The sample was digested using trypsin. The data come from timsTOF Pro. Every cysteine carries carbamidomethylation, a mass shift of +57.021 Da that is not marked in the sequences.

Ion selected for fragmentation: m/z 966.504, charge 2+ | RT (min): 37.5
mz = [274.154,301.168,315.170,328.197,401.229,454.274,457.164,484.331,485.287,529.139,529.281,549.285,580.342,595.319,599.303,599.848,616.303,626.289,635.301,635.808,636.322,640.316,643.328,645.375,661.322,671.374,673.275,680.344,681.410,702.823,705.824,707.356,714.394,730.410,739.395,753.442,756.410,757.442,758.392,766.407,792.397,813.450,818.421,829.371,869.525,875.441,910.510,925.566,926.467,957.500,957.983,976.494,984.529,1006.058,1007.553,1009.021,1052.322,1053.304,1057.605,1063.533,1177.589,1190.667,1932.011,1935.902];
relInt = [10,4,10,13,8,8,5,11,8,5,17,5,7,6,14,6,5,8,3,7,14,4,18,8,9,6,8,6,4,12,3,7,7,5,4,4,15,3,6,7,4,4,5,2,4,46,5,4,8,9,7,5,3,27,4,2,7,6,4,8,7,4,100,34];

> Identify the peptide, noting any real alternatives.
IMVGQGGILSTPAASNM(+15.99)IR (confidence 99%)

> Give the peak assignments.
b4 (401.23), y4-CH4SO (485.29), b5 (529.28), y4 (549.29), b7-NH3 (626.29), y5 (636.32), b7 (643.33), y6 (707.36), y7-CH4SO (714.39), b8-NH3 (739.40), b8 (756.41), y15^2+ (766.41), y8 (875.44), precursor-H2O^2+ (957.50), precursor-NH3^2+ (957.98), y9 (976.49), y10 (1063.53), precursor (1932.01)